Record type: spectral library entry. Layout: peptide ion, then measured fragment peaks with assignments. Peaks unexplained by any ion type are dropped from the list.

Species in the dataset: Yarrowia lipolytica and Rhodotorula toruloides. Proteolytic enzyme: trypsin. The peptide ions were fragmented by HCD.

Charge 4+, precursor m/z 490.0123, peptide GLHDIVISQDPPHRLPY
110.071 <36> "immonium H"
136.075 <19> "immonium Y"
173.128 <19> "internal IS-CO"
201.123 <30> "internal IS"
216.097 <63> "internal SQ"
244.092 <33> "internal QD"
253.093 <50> "internal HD"
279.134 <146> "y2"
308.171 <25> "b3"
331.125 <88> "internal SQD"
343.192 <48> "y5++"
366.176 <23> "internal LHD"
391.719 <100> "y6++"
423.199 <184> "b4"
440.245 <999> "y7++"
441.565 <23> "y11+++"
444.209 <51> "internal ISQD"
485.512 <29> "prec-H2O++++"
488.272 <20> "internal PPHR"
497.759 <85> "y8++"
508.289 <69> "a5"
536.283 <291> "b5"
548.318 <57> "y4"
552.781 <43> "y9-H2O++"
553.275 <68> "y9-NH3++"
561.788 <54> "y9++"
596.298 <21> "y10-H2O++"
601.356 <36> "internal PPHRL"
605.304 <547> "y10++"
607.356 <60> "a6"
635.351 <468> "b6"
652.839 <29> "y11-H2O++"
661.846 <243> "y11++"
685.378 <42> "y5"
748.434 <39> "b7"
782.429 <154> "y6"
879.482 <412> "y7"
994.509 <55> "y8"
Conf.: very strong, 99%

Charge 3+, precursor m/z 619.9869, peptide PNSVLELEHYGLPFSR
110.071 <195> "immonium H"
136.075 <42> "immonium Y"
159.112 <39> "internal SV-CO"
175.118 <56> "y1"
184.107 <116> "a2"
187.107 <33> "internal SV"
195.076 <33> "b2-NH3"
202.082 <38> "internal NS"
212.102 <403> "b2"
243.133 <80> "internal LE"
253.639 <42> "y4++"
281.124 <76> "b3-H2O"
299.135 <185> "b3"
301.150 <54> "internal NSV"
370.208 <37> "a4"
380.193 <105> "b4-H2O"
381.177 <68> "b4-NH3"
398.203 <69> "b4"
429.234 <40> "internal SVLE"
488.754 <302> "y8++"
506.272 <507> "y4"
510.261 <158> "b9++"
544.271 <36> "y9-H2O++"
553.274 <54> "y9++"
591.794 <50> "b10++"
609.817 <190> "y10++"
613.985 <257> "prec-H2O+++"
622.319 <67> "b6-H2O"
640.330 <55> "b6"
665.333 <87> "y11-H2O++"
674.338 <282> "y11++"
676.377 <649> "y6"
721.875 <38> "y12-H2O++"
730.880 <846> "y12++"
753.412 <33> "b7"
780.414 <288> "y13++"
814.924 <70> "y14-H2O++"
823.929 <999> "y14++"
839.439 <641> "y7"
864.440 <42> "b8-H2O"
871.945 <103> "y15-H2O++"
872.440 <151> "y15-NH3++"
880.951 <890> "y15++"
976.497 <349> "y8"
1105.538 <230> "y9"
1218.623 <138> "y10"
1347.663 <114> "y11"
1460.744 <77> "y12"
Conf.: very strong, 99%

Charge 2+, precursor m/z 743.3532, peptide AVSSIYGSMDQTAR
143.117 <133> "a2"
171.112 <138> "b2"
175.119 <42> "y1"
201.123 <72> "internal SI"
258.145 <51> "b3"
327.166 <140> "b4-H2O"
345.176 <62> "b4"
440.250 <101> "b5-H2O"
475.264 <68> "y4"
514.726 <50> "y9++"
590.291 <78> "y5"
721.321 <56> "y6"
808.364 <124> "y7"
865.383 <556> "y8"
1028.446 <999> "y9"
1141.534 <124> "y10"
1228.563 <81> "y11"
1315.599 <182> "y12"
Conf.: very strong, 99%